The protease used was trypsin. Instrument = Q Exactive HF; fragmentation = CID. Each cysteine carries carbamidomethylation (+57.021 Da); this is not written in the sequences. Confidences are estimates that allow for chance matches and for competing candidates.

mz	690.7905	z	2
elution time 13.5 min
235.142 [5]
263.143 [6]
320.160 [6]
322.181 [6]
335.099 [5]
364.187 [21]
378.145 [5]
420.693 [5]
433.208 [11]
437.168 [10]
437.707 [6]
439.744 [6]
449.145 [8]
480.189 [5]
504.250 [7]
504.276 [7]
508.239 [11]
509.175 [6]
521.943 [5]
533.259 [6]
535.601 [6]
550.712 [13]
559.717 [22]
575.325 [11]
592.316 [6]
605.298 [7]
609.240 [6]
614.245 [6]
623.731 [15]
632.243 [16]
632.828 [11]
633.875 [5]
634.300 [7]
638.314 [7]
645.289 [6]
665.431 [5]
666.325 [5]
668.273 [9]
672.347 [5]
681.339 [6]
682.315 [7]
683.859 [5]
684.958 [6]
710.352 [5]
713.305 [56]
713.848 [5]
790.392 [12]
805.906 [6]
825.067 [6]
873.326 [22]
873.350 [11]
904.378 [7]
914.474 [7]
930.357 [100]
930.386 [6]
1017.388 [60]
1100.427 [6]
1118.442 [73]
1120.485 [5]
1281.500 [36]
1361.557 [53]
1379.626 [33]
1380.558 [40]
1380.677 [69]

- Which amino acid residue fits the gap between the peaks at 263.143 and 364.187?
  Taking the difference yields 101.044, in agreement with threonine (T), residue mass 101.048.

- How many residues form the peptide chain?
  12 residues long.

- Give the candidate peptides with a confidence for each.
  VYTSGCGSSCFR - 99%

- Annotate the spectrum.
  a2	235.142
b2	263.143
int. SSC	335.099
b3	364.187
b4-18	433.208
y7^2+	437.168
b5	508.239
y10-18^2+	550.712
y10^2+	559.717
y11-18^2+	632.243
b6	668.273
y6	713.305
y7	873.326
y8	930.357
y9	1017.388
y10-18	1100.427
y10	1118.442
y11	1281.500

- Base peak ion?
  You are looking at y8 at m/z 930.357, which corresponds to the last 8 residues (GCGSSCFR), charge 1+.

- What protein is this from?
  Keratin-associated protein (Krtap13-22, Q9D6S9), residues 116 to 127.